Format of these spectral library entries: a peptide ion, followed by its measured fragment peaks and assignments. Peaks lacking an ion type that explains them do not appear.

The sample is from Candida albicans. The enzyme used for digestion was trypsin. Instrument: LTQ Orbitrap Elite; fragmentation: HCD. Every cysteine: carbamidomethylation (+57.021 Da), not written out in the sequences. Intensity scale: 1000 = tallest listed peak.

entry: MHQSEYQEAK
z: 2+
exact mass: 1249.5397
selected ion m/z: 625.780
Ion m/z, int, Ion
101.072, 73, Q immonium
102.056, 67, E immonium
104.054, 77, M immonium
110.072, 408, H immonium
129.103, 229, y1-H2O
130.087, 148, y1-NH3
136.076, 157, Y immonium
147.114, 184, y1
200.141, 43, y2-H2O
218.151, 273, y2
241.113, 211, a2
258.110, 47, QE internal
266.127, 96, HQ internal
269.108, 1000, b2
292.130, 68, YQ internal
329.184, 102, y3-H2O
347.196, 75, y3
380.142, 66, b3-NH3
397.168, 202, b3
421.175, 49, EYQ internal
458.230, 53, y4-NH3
475.256, 55, y4
508.209, 53, QSEY internal
560.260, 246, y9++
613.242, 68, b5
617.269, 71, p-NH3++
767.358, 44, y6
776.315, 56, b6
854.393, 257, y7
964.443, 87, y8-H2O
965.429, 204, y8-NH3
982.452, 239, y8
Est. probability: 99%

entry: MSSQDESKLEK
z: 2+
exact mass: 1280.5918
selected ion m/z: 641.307
Ion m/z, int, Ion
101.072, 233, Q immonium
104.054, 1000, M immonium
129.103, 724, y1-H2O
130.087, 393, y1-NH3
147.113, 682, y1
191.088, 703, a2
201.071, 262, b2-H2O
216.099, 236, SQ internal
216.135, 146, SK internal
219.081, 569, b2
258.145, 184, y2-H2O
276.156, 241, y2
288.101, 291, b3-H2O
331.127, 143, SQD internal
389.242, 225, y3
480.246, 239, y8-NH3++
517.337, 145, y4
532.270, 247, y9++
575.789, 185, y10++
576.292, 190, y10++ 13C
604.367, 283, y5
632.789, 177, p-NH3++
733.409, 201, y6
848.444, 618, y7
976.489, 247, y8
1063.535, 635, y9
1150.569, 438, y10
Est. probability: 99%

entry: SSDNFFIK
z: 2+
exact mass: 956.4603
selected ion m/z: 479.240
Ion m/z, int, Ion
120.082, 616, F immonium
129.103, 496, y1-H2O
130.087, 530, y1-NH3
147.077, 1000, a2
147.114, 760, y1
157.062, 273, b2-H2O
175.073, 525, b2
185.057, 60, SD-H2O internal
203.068, 104, SD internal
230.078, 403, DN internal
233.166, 107, FI-CO internal
234.124, 75, NF-CO internal
242.187, 73, y2-H2O
260.198, 440, y2
261.160, 48, FI internal
262.119, 107, NF internal
267.151, 54, FF-CO internal
272.090, 96, b3-H2O
295.146, 109, FF internal
317.110, 78, SDN internal
377.148, 470, DNF internal
407.268, 252, y3
409.189, 133, NFF internal
464.181, 84, SDNF internal
524.217, 152, DNFF internal
554.337, 122, y4
651.351, 45, y5-NH3
668.381, 163, y5
766.380, 50, y6-NH3
783.409, 386, y6
870.439, 162, y7
Est. probability: 99%

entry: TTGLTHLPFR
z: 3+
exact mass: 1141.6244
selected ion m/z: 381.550
Ion m/z, int, Ion
110.072, 380, H immonium
120.082, 1000, F immonium
143.119, 194, GL-CO internal
158.092, 52, y1-NH3
159.077, 67, TG internal
171.114, 84, GL internal
175.108, 196, a2
175.120, 291, y1
187.145, 96, LT-CO internal
203.104, 81, b2
210.125, 35, y3++
211.120, 39, TH-CO internal
215.140, 46, LT internal
217.136, 72, PF-CO internal
221.105, 30, TH-H2O internal
223.156, 84, HL-CO internal
239.115, 151, TH internal
245.130, 39, PF internal
251.151, 75, HL internal
254.151, 34, TGL-H2O internal
272.163, 34, TGL internal
305.162, 35, y2-NH3
322.189, 40, y2
335.198, 146, y5++
352.200, 72, LTH internal
385.721, 106, y6++
402.215, 76, y3-NH3
409.221, 40, GLTH internal
419.242, 644, y3
470.775, 76, y8++
532.327, 352, y4
669.387, 177, y5
770.435, 129, y6
Est. probability: 99%